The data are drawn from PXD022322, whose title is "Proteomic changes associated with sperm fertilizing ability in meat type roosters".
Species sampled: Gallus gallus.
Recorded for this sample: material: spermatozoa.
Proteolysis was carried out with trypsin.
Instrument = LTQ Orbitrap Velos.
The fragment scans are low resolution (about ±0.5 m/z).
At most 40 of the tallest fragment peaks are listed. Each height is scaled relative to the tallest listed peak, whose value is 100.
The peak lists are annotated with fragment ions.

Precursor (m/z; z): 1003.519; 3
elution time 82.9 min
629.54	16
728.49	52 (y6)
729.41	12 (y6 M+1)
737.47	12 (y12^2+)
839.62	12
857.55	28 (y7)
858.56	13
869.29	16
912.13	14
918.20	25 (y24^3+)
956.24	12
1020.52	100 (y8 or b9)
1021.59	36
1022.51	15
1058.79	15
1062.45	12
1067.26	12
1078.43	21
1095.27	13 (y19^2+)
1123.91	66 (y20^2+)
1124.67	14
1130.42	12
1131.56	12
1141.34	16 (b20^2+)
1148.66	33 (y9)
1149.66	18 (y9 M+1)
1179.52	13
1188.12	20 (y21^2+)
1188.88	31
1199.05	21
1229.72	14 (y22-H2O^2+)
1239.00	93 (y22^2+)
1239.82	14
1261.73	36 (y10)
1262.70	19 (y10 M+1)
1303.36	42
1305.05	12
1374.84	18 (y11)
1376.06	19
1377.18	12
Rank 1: EQFKTEGAETTALEVILKYEPIDEVR
Confidence: 0.99
PTMs: none
Monoisotopic mass: 3007.5390 Da
Share of listed intensity explained: 59%
Backbone bonds with an ion: 11 of 25
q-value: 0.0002
Source protein: 1-phosphatidylinositol 4,5-bisphosphate phosphodiesterase zeta-1 (PLCZ1, Q2VRL0)
Residues the ladder does not order: E1-Q2, F3-K4, A8-E14, K18-Y19, P21-R26